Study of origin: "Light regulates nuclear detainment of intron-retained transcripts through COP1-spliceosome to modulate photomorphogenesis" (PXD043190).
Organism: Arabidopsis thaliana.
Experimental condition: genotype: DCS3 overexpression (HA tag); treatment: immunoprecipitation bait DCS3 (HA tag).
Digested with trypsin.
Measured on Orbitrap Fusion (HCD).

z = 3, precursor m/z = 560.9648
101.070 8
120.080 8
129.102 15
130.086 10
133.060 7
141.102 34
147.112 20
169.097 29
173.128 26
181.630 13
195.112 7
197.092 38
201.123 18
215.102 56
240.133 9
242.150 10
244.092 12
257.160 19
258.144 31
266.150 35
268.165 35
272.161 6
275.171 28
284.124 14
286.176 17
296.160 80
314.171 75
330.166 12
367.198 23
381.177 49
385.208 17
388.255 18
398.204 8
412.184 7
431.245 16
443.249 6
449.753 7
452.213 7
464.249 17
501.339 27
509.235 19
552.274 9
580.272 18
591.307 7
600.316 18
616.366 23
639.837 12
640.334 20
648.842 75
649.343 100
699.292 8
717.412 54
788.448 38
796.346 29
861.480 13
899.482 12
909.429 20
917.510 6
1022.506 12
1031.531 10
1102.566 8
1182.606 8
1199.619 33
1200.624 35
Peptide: [+42.0106]-ATVAPPADQATDLLQK 99%
Molecular formula: C73H121N19O26
Calculated mass: 1679.8730 Da
Precursor error: -0.3 ppm
Precursor neutral mass: 1679.873 Da
Order not shown by the fragments: A1-T2, D8-Q9
What each peak is:
101.070 → imm(Q)
129.102 → y1-H2O
130.086 → y1-NH3
141.102 → int(AP-CO)
147.112 → y1
169.097 → int(AP)
173.128 → int(TV-CO)
195.112 → int(PP)
197.092 → b2-H2O
201.123 → int(TV)
215.102 → b2
242.150 → int(LQ)
244.092 → int(DQ)
257.160 → y2-H2O
258.144 → y2-NH3
266.150 → int(APP)
268.165 → int(VAP)
272.161 → int(TVA)
275.171 → y2
284.124 → int(PAD)
286.176 → a3
296.160 → b3-H2O
314.171 → b3
330.166 → int(TDL)
367.198 → b4-H2O
381.177 → int(PPAD)
385.208 → b4
388.255 → y3
412.184 → int(PADQ)
443.249 → int(TDLL)
449.753 → y8-H2O²⁺
464.249 → b5-H2O
501.339 → y4
509.235 → int(PPADQ)
580.272 → int(PPADQA)
591.307 → y11-H2O²⁺
600.316 → y11²⁺
616.366 → y5
639.837 → y12-H2O²⁺
640.334 → y12-NH3²⁺
648.842 → y12²⁺
649.343 → y12²⁺+i
717.412 → y6
788.448 → y7
899.482 → y8-NH3
1031.531 → y9
1102.566 → y10
1182.606 → y11-NH3
1199.619 → y11
1200.624 → y11+i